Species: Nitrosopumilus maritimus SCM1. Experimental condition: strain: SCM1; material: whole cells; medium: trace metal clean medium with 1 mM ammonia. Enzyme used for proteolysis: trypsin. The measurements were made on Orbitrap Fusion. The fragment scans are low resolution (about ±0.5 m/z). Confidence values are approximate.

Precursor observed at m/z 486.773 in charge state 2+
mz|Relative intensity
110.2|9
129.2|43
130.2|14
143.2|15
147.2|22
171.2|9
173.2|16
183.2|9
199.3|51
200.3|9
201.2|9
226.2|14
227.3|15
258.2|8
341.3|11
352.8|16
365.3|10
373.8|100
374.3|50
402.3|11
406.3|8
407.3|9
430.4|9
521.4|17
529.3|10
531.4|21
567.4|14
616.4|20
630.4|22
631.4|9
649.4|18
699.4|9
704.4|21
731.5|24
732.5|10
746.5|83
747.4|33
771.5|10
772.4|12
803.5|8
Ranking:
1. LLPQDSTAK (99%)
Mods: none; Molecular formula: C42H73N11O15; Calculated mass: 971.5288 Da; Explained intensity: 52%; Backbone bonds with an ion: 6 of 8; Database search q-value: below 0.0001; Protein match: GTP-binding protein HSR1-related (Nmar_1534, A9A4X6); Protein's organism: Nitrosopumilus maritimus; Residues whose order the peaks leave open: S6-A8
Annotation: 129.2 -> y1-H2O+; 147.2 -> y1+; 199.3 -> a2+; 201.2 -> y2-NH3+; 227.3 -> b2+; 373.8 -> y7++; 406.3 -> y4+; 430.4 -> y8++; 521.4 -> y5+; 567.4 -> b5+; 649.4 -> y6+; 746.5 -> y7+; 747.4 -> y7+ M+1